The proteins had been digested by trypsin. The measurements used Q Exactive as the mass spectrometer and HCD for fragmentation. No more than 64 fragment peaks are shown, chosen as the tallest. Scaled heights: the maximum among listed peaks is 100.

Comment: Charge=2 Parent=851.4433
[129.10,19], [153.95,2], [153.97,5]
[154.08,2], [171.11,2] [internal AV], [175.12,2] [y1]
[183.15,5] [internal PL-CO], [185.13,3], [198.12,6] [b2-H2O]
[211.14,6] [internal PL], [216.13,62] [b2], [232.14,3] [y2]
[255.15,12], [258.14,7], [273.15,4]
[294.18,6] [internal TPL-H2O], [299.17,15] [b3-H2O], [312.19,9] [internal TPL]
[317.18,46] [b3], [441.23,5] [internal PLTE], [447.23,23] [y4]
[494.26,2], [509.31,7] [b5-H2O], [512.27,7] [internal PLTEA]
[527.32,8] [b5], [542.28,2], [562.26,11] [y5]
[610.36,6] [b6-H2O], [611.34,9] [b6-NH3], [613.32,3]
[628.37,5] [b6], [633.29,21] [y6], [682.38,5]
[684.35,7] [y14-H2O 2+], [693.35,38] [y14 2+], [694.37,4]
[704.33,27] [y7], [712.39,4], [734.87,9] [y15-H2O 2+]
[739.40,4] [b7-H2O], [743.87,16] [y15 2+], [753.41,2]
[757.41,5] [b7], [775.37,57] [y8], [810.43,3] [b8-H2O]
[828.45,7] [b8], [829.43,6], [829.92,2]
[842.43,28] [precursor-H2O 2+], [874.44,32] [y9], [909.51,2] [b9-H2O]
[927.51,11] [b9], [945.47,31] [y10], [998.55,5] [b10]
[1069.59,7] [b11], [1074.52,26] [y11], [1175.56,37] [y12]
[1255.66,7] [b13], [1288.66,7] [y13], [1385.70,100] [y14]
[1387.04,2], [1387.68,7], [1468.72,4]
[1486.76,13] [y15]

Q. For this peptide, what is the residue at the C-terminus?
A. Arginine, symbol R.

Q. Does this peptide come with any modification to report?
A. None.

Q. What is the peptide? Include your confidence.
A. SKTPLTEAVAAADSQGR (confident, 99%)

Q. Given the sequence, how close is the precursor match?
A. +1.6 ppm, based on a calculated m/z of 851.4419.

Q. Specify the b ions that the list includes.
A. b2, b3, b5, b6, b7, b8, b9, b10, b11 and b13.